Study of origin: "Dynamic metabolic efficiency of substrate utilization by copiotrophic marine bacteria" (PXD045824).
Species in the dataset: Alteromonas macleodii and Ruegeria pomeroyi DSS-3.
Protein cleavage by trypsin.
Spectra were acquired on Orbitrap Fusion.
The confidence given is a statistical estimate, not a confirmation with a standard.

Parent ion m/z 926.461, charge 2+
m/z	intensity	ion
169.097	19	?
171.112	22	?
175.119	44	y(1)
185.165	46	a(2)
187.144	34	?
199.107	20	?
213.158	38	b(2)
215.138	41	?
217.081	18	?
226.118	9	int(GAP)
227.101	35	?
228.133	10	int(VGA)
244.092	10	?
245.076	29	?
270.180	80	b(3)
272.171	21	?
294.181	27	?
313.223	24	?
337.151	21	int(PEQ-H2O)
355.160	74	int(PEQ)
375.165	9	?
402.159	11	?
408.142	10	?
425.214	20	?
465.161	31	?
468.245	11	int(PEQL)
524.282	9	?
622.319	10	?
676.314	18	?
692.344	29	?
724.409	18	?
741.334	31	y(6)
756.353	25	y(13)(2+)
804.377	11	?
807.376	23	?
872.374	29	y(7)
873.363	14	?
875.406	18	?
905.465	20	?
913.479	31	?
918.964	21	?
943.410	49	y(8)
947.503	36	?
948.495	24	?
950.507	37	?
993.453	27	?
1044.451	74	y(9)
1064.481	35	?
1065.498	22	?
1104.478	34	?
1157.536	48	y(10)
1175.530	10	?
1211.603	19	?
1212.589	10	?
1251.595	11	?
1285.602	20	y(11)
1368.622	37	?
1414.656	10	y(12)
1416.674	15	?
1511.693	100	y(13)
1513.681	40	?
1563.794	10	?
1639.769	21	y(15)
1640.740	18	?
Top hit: LVGAPEQLTAMSAMYNR
Probability correct: 99%
Next best: none
PTMs: none; Chemical formula: C79H130N22O25S2; Calculated mass: 1850.9019 Da; Intensity explained: 43%; Protein: Aromatic 1,2-dioxygenase, alpha subunit (SPO1451, Q5LTG3); Residues: 343-359; Species: Ruegeria pomeroyi